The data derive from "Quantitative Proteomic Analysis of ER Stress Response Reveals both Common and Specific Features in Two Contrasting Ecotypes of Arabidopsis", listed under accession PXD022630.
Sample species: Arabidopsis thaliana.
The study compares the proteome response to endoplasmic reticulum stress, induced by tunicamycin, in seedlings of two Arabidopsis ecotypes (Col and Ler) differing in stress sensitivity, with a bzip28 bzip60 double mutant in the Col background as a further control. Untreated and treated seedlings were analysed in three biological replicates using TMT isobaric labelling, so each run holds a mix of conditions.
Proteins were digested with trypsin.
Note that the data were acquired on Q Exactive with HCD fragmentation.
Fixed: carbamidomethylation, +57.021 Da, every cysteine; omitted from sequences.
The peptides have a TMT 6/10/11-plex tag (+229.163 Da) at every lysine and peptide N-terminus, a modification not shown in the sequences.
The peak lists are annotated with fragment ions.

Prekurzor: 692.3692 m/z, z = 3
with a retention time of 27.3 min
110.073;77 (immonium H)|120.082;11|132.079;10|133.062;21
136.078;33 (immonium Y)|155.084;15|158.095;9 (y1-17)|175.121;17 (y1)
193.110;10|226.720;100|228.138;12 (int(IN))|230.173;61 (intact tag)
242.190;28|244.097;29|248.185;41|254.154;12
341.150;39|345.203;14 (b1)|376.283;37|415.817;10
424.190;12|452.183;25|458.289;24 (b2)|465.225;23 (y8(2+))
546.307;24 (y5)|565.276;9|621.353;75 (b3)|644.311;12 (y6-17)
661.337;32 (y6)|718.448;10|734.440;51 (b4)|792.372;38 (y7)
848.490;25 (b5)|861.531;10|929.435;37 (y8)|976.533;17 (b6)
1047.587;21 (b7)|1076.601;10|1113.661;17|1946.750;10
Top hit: DLYINQAVHMDISGNR
Assignment confidence: very high
Runners-up: none
Mods: only the fixed ones; Calculated mass: 2074.0469 Da; Precursor error: +18.7 ppm; Intensity explained: 56%; Bond coverage: 12 of 15; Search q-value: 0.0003; Measured neutral mass: 2074.086 Da; Order taken from the database: I12-N15